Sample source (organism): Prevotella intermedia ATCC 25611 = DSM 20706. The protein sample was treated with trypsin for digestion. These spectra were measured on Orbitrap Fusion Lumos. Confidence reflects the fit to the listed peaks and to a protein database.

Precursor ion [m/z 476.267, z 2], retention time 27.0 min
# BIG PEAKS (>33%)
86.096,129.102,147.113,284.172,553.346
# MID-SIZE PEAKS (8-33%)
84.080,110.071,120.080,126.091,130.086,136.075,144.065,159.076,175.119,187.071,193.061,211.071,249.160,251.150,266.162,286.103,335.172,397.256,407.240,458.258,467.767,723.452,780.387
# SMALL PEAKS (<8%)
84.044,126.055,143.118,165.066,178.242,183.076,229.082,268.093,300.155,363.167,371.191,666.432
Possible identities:
1. [Acetyl]-EGGIGVIHK, leaning
Observed mass: 950.519 Da
Peak annotations: [(84.044, "imm. E-H2O"), (84.080, "imm. K-NH3"), (86.096, "imm. L/I"), (110.071, "imm. H"), (129.102, "y1-H2O"), (130.086, "y1-NH3"), (144.065, "a1"), (147.113, "y1"), (211.071, "b2-H2O"), (229.082, "b2"), (251.150, "IH internal"), (266.162, "y2-H2O"), (268.093, "b3-H2O"), (284.172, "y2"), (286.103, "b3"), (397.256, "y3"), (407.240, "GVIH internal"), (553.346, "y5"), (666.432, "y6"), (723.452, "y7")]